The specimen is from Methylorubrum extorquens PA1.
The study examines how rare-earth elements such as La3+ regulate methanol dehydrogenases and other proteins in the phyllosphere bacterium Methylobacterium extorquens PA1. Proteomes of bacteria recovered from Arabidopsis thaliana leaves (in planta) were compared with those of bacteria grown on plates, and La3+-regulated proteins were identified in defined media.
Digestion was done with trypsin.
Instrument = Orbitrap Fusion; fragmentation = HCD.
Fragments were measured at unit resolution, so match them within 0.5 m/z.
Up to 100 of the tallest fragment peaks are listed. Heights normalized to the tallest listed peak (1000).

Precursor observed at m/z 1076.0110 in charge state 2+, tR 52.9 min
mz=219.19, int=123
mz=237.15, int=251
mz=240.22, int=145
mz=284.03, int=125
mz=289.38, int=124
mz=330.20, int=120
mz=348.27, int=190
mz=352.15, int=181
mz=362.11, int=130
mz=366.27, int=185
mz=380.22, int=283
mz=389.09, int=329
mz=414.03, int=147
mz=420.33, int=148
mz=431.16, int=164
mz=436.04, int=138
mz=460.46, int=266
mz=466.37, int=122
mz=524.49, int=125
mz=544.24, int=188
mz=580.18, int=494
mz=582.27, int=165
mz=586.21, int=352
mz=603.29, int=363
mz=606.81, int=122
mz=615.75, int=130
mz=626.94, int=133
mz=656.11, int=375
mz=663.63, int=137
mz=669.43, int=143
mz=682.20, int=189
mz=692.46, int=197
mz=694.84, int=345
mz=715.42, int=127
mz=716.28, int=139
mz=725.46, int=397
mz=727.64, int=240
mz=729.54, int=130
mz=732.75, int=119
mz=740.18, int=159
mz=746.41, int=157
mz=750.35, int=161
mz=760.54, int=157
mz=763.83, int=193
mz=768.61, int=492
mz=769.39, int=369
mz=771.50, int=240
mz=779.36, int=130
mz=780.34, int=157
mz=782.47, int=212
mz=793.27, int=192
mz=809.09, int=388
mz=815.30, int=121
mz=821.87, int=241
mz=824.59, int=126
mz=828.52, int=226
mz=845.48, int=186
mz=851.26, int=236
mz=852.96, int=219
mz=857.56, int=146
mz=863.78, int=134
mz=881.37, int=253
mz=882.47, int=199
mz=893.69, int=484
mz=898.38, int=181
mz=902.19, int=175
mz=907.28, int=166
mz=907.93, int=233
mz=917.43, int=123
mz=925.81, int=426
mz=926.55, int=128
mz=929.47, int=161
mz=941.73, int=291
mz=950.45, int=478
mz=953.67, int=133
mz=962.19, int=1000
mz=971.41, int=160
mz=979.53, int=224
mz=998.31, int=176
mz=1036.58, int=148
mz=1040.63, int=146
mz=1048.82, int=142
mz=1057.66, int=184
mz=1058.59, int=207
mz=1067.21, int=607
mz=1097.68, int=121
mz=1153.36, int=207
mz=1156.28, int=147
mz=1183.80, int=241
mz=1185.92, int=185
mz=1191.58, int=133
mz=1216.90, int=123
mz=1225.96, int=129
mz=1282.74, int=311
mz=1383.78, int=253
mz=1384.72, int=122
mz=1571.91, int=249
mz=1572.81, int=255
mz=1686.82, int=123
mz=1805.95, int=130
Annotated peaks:
y3-17: 330.20
b3-18: 348.27
b3: 366.27
y4: 460.46
b5: 580.18
y12^2+: 692.46
y6: 725.46
b7-18: 750.35
b7: 768.61
y16^2+: 893.69
y8: 925.81
b9-18: 950.45
y17^2+: 962.19
precursor-18^2+: 1067.21
b10: 1097.68
y10: 1183.80
y11: 1282.74
y12: 1383.78
y12 M+1: 1384.72
y14: 1571.91
y14 M+1: 1572.81
y15: 1686.82
Putative IDs:
1) IDHVDGMTVEEAEHQIATR 99%
Error: +0.6 ppm; Share of listed intensity explained: 33%; Bonds covered: 11 of 18; Precursor neutral mass: 2150.007 Da